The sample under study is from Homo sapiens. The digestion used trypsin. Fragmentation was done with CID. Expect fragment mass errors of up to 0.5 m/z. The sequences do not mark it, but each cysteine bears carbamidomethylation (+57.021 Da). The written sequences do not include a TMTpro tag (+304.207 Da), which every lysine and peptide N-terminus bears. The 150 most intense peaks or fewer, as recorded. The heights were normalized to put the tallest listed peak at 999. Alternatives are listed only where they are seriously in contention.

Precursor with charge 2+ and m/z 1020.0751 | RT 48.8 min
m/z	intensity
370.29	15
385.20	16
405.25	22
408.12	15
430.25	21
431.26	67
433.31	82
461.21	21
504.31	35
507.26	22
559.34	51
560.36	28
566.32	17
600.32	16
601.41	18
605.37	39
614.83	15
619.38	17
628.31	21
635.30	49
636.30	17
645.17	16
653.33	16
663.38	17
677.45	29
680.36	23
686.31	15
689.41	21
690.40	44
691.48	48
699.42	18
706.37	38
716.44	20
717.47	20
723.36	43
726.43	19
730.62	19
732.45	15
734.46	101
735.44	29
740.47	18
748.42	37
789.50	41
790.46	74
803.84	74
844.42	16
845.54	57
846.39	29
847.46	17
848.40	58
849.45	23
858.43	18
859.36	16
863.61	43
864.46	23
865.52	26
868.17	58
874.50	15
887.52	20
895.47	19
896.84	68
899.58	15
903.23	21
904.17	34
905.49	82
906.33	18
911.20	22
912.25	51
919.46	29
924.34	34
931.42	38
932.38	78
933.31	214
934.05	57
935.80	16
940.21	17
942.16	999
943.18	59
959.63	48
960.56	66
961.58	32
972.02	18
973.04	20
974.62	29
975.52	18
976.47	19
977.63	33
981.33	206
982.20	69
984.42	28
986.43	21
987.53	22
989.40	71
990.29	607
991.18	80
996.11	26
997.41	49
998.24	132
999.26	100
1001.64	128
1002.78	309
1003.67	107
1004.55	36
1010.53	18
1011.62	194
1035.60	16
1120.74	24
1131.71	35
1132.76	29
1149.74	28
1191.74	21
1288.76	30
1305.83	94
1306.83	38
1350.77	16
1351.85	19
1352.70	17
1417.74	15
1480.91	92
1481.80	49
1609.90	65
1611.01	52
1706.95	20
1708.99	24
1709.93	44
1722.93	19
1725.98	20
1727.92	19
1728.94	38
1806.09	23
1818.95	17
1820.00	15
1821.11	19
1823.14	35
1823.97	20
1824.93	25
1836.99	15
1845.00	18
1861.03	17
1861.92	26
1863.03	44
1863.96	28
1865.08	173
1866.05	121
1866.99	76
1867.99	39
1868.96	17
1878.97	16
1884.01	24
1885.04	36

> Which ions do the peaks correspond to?
933.31 = b11++, 1865.08 = b11, 1866.05 = b11 isotope, 734.46 = b4, 1305.83 = y8, 1480.91 = b8, 433.31 = b1, 1609.90 = b9, 848.40 = b5, 1611.01 = b9 isotope, 559.34 = y4, 1481.80 = b8 isotope, 605.37 = b3, 1306.83 = y8 isotope, 706.37 = a4, 504.31 = b2, 1288.76 = y8-NH3, 919.46 = b6, 735.44 = b4 isotope, 1708.99 = b10, 1120.74 = y6, 849.45 = b5 isotope, 405.25 = a1, 1191.74 = y7, 430.25 = y3, 716.44 = b4-H2O

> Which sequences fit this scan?
1. QATENAKEEVRR: 99%

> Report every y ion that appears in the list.
y3, y4, y6, y7 and y8.

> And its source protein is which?
Elongation factor 1-gamma (EEF1G, P26641), residues 126 to 137.

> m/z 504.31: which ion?
Ion b2 is the peak at m/z 504.31: the first 2 residues (QA), charge 1+.

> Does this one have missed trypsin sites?
Yes; the enzyme missed 2, after K7 and R11.